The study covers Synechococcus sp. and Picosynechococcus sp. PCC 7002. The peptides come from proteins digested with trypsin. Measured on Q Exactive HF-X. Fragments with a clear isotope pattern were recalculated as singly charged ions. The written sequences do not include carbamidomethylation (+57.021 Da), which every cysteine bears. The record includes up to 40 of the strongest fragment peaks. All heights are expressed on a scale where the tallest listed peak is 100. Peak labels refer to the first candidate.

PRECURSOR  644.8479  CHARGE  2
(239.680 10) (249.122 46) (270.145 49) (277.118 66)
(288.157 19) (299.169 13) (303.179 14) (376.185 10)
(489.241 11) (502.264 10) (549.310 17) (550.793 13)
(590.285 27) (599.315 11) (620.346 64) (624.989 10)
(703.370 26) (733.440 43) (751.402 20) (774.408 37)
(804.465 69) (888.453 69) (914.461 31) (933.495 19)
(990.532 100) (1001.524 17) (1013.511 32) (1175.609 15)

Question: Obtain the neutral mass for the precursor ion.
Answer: Taking the proton mass 1.00728 off the m/z and then multiplying by 2 gives 1287.681 Da.

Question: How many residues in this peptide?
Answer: 12 residues long.

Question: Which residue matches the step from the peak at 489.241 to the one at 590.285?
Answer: Delta = 101.044; match: threonine (T) (residue mass 101.048).

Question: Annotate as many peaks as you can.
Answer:
* 303.18 = y2+ +QR
* 489.24 = y4+ +GE
* 590.29 = y5+ +T
* 703.37 = y6+ +L
* 774.41 = y7+ +A
* 888.45 = y8+ +N
* 1001.52 = y9+ +L
* 288.16 = b3+ +SSL
* 549.31 = y10-NH3++
* 270.15 = b3-H2O+
* 299.17 = internal-LNA

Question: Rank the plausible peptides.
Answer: SSLLNALTGEQR
Assignment confidence: 99%

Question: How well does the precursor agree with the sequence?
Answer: +2.3 ppm, based on a calculated m/z of 644.8464.